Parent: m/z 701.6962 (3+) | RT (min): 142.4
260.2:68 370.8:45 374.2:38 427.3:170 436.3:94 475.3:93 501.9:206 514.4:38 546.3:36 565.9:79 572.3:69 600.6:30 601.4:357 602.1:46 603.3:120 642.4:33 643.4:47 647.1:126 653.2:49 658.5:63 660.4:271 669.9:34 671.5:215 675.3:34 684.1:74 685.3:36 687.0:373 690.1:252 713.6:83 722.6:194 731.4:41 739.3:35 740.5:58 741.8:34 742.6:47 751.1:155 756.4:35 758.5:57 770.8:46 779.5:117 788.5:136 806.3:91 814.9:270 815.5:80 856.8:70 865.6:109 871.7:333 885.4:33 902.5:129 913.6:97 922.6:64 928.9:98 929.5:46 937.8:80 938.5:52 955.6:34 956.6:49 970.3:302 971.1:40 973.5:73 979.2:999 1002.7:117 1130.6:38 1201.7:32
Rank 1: (tmt)-NEVVSLMQANGAGGATNLQ - firm, 99%
Modifications: a TMT 6/10/11-plex tag on the N-terminus
Chemical formula: C84[13C]4H148N25[15N]O31S
Theoretical neutral mass: 2102.0629 Da
Mass error: +1.8 ppm
Explained intensity: 75%
Observed mass: 2102.067 Da
Order taken from the database: N1-V3
Annotated peaks: y2 +LQ = 260.2, y3 +N = 374.2, y4 +T = 475.3, y5 +A = 546.3, y6 +G = 603.3, y7 +G = 660.4, y8 +A = 731.4, y9 +G = 788.5, y10 +N = 902.5, y11 +A = 973.5, b3 +(tmt)-NEV = 572.3, b4 +V = 671.5, b5 +S = 758.5, b6 +L = 871.7, b6++ = 436.3, b7 +M = 1002.7, b7++ = 501.9, b8 +Q = 1130.6, b9 +A = 1201.7, b9++ = 601.4, b10++ +N = 658.5, b11++ +G = 687.0, b12++ +A = 722.6, b13++ +G = 751.1, b14++ +G = 779.5, b15++ +A = 814.9, b16++ +T = 865.6, b17++ +N = 922.6, b18++ +L = 979.2, y7-H2O = 642.4, y10-NH3 = 885.4, b5-H2O = 740.5, b12-H2O++ = 713.6, b15-H2O++ = 806.3, b17-H2O++ = 913.6, b18-H2O++ = 970.3

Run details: Derived from Homo sapiens. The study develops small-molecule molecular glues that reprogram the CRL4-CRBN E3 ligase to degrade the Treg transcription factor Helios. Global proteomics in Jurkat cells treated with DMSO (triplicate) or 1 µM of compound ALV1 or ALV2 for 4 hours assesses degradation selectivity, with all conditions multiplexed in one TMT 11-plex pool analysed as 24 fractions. Recorded for this sample: run type: fraction series; strain: Jurkat; material: cells; health: T-cell acute lymphoblastic leukemia cell line; time: 4 hours; tmt channels: vehicle (DMSO) x3, ALV1 1 µM, ALV2 1 µM; fraction: 24. The proteins were cleaved with trypsin. The mass spectrometer used was Orbitrap Fusion Lumos, with CID as the fragmentation method. Fragment tolerance: 0.5 m/z.